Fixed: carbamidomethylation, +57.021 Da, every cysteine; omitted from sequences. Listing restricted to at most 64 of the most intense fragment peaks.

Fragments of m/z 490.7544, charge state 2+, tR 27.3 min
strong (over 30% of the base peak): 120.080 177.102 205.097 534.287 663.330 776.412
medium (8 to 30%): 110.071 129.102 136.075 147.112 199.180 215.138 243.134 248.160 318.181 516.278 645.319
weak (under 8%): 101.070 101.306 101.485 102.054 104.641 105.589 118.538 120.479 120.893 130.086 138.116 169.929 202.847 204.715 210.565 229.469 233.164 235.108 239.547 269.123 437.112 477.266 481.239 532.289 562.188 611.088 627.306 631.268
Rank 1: GFLEGTQTK
Match probability: 0.99
Molecular formula: C43H69N11O15; Theoretical neutral mass: 979.4975 Da; Backbone bonds with an ion: 6 of 8; Protein's organism: Flavobacterium johnsoniae; Precursor neutral mass: 979.494 Da; Order taken from the database: G1-F2, T6-Q7
Peak identities: 177.10 = a2; 663.33 = y6; 534.29 = y5; 776.41 = y7; 120.08 = F immonium; 205.10 = b2; 129.10 = y1-18; 645.32 = y6-18; 248.16 = y2; 243.13 = int(LE); 215.14 = int(LE-28); 516.28 = y5-18; 147.11 = y1; 318.18 = b3; 477.27 = y4; 101.07 = Q immonium; 130.09 = y1-17; 102.05 = E immonium

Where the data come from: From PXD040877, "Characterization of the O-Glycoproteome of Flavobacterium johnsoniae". The biological material was derived from Flavobacterium johnsoniae UW101. The sample: strain: UW101; extract: SDS-PAGE gel bands, trypsin digest. Enzyme used for proteolysis: trypsin. Instrument | Orbitrap Fusion Lumos.